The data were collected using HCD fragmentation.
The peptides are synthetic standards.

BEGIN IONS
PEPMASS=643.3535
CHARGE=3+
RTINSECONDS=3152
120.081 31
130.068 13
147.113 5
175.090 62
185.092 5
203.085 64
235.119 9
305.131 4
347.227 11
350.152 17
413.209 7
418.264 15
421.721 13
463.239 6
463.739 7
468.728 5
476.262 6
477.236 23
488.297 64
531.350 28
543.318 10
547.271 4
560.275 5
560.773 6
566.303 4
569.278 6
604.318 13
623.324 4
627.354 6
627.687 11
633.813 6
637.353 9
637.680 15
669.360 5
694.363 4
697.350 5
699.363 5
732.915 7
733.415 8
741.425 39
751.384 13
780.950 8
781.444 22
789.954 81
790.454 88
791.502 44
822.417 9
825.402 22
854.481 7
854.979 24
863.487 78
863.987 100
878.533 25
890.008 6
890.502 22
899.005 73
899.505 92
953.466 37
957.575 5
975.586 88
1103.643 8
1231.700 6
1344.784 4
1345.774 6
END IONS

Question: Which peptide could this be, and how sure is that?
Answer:
1. MAFPHLQQPSFLLASLK, 0.99

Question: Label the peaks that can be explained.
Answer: y(1) 147.11, y(3) 347.23, y(4) 418.26, y(5) 531.35, y(7) 791.50, y(8) 878.53, y(9) 975.59, y(9)++ 488.30, y(10) 1103.64, y(11) 1231.70, y(12) 1344.78, y(13)++ 741.43, y(14)++ 789.95, y(15)++ 863.49, y(16)++ 899.01, b(2) 203.09, b(3) 350.15, b(6) 697.35, b(7) 825.40, b(7)++ 413.21, b(8) 953.47, b(8)++ 477.24, b(10)++ 569.28, y(9)-H2O 957.58, y(10)-H2O++ 543.32, y(13)-NH3++ 732.92, y(14)-H2O++ 780.95, y(14)-NH3++ 781.44, y(15)-H2O++ 854.48, y(15)-NH3++ 854.98, y(16)-H2O++ 890.01, b(10)-H2O++ 560.28, b(11)-H2O++ 633.81, a(2) 175.09, precursor-H2O+++ 637.35, precursor-NH3+++ 637.68, int(PS) 185.09, int(PH) 235.12, int(PHLQ) 476.26, int(PHLQQ) 604.32, imm(F) 120.08, b(10)-H2O++ isotope 560.77, y(13)-NH3++ isotope 733.42, y(14)++ isotope 790.45, y(15)++ isotope 863.99, y(16)++ isotope 899.51

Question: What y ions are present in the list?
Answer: y1, y3, y4, y5, y7, y8, y9, y10, y11, y12, y13, y14, y15 and y16.

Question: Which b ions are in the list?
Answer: b2, b3, b6, b7, b8 and b10.

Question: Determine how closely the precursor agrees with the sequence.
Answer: Error -0.2 ppm vs. calculated m/z 643.3536.